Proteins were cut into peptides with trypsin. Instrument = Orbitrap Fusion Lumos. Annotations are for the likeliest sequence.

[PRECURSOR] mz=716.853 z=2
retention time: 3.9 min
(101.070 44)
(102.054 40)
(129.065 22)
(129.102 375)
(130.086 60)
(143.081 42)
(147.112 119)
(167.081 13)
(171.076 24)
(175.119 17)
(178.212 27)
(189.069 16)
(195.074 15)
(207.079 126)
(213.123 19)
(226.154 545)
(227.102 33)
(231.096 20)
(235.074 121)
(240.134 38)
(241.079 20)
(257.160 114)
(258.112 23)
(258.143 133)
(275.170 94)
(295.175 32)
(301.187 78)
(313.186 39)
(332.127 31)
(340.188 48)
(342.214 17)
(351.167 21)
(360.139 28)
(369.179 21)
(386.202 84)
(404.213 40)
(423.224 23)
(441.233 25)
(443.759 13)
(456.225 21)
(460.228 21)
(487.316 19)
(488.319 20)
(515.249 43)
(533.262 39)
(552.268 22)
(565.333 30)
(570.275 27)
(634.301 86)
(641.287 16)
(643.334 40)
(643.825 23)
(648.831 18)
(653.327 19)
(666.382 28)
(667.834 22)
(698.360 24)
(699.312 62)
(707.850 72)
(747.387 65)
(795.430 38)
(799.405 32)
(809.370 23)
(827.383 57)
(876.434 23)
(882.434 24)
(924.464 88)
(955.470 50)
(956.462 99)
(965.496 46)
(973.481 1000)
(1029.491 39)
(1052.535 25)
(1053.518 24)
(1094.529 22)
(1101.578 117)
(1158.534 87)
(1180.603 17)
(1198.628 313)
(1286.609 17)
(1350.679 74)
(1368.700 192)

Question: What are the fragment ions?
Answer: 101.070 Imm-Q, 102.054 Imm-E, 129.102 y1-H2O, 130.086 y1-NH3, 147.112 y1, 171.076 b2-CH4SO, 207.079 a2, 226.154 int. PK, 227.102 int. PE, 231.096 int. TE, 235.074 b2, 257.160 y2-H2O, 258.143 y2-NH3, 275.170 y2, 295.175 int. SPK-H2O, 313.186 int. SPK, 332.127 b3, 340.188 int. PEL, 360.139 int. TEE, 386.202 y3-H2O, 404.213 y3, 441.233 int. PELT, 515.249 b9²⁺, 533.262 y4, 565.333 int. PKPEL, 570.275 int. PELTE, 634.301 y5, 643.334 y11²⁺, 666.382 int. PKPELT, 707.850 precursor-H2O²⁺, 747.387 y6, 799.405 b7, 876.434 y7, 882.434 b8-H2O, 955.470 y8-H2O, 956.462 y8-NH3, 965.496 b9-CH4SO, 973.481 y8, 1029.491 b9, 1094.529 b10-CH4SO, 1101.578 y9, 1158.534 b10, 1198.628 y10

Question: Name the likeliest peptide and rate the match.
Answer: M[+15.9949]SPKPELTEEQK (confidence 0.99)

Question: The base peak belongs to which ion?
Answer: What appears at m/z 973.481 is y8, namely the last 8 residues (PELTEEQK), charge 1+.

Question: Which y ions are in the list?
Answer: y1, y2, y3, y4, y5, y6, y7, y8, y9, y10 and y11.

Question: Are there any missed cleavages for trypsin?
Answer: The peptide contains none.

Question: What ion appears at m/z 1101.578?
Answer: The ion observed at m/z 1101.578 is y9. It represents the last 9 residues (KPELTEEQK), charge 1+.